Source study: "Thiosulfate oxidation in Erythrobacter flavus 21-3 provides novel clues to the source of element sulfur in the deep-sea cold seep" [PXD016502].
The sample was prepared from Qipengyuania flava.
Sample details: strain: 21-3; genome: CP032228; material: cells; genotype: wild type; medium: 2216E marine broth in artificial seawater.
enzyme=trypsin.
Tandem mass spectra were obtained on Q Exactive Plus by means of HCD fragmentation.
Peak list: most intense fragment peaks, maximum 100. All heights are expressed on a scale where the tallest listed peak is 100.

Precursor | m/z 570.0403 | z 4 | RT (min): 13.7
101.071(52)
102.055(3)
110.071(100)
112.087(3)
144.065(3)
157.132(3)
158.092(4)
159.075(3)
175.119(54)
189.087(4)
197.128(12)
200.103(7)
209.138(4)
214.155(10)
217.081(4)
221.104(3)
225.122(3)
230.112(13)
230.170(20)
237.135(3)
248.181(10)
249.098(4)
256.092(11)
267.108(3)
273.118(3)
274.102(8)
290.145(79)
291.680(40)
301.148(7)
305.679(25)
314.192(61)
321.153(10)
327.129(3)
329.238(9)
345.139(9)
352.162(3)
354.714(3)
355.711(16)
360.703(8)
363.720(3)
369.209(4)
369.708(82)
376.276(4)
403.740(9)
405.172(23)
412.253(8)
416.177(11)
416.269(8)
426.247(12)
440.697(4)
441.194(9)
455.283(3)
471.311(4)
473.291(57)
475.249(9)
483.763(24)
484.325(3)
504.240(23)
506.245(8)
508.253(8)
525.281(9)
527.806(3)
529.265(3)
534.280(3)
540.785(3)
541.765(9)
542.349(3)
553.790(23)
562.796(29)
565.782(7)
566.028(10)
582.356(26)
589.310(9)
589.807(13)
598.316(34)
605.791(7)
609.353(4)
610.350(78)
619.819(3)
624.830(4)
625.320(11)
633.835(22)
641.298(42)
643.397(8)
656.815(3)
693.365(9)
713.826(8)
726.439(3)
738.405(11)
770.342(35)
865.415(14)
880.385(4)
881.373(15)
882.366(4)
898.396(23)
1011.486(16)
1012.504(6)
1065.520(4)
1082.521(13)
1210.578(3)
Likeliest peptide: [+229.1629]-VSGHQIDTGAALQEHVDDR
Match probability: 99%
Alternative assignments: none close
Formula: C92[13C]4H154N29[15N]O34
Calculated mass: 2276.1348 Da
Error: -1.2 ppm
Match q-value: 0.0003
Observed mass: 2276.132 Da
Residues whose order the peaks leave open: none
Explained peaks: immonium Q (101.07); immonium E (102.06); immonium H (110.07); immonium R-NH3 (112.09); y1-NH3 (158.09); int TG (159.08); y1 (175.12); int DT-CO (189.09); int GAA (200.10); int HV-CO (209.14); int DT (217.08); int TGA (230.11); tag ion (230.17); int HV (237.14); int EH-H2O (249.10); int DTG-H2O (256.09); int EH (267.11); y2-NH3 (273.12); int DTG (274.10); y2 (290.15); int TGAA (301.15); b4^2+ (305.68); y5^2+ (321.15); b1 (329.24); int DTGA (345.14); int HVD (352.16); b5-H2O^2+ (360.70); b5^2+ (369.71); y3 (405.17); b2 (416.27); b6^2+ (426.25); y7-H2O^2+ (440.70); y7-NH3^2+ (441.19); b3-H2O (455.28); b3 (473.29); b7-NH3^2+ (475.25); b7^2+ (483.76); y4 (504.24); y8^2+ (506.25); int LQEH (508.25); b8-H2O^2+ (525.28); y9^2+ (541.77); b9-H2O^2+ (553.79); b9^2+ (562.80); precursor-NH3^4+ (565.78); precursor-NH3^4+ 13C (566.03); a4 (582.36); b10-H2O^2+ (589.31); b10-NH3^2+ (589.81); b10^2+ (598.32); y11^2+ (605.79); b4 (610.35); b11-H2O^2+ (624.83); b11-NH3^2+ (625.32); b11^2+ (633.84); y5 (641.30); y13^2+ (713.83); b5 (738.41); y6 (770.34); y7-H2O (880.39); y7-NH3 (881.37); y7 (898.40); y8 (1011.49); y9 (1082.52); y11 (1210.58)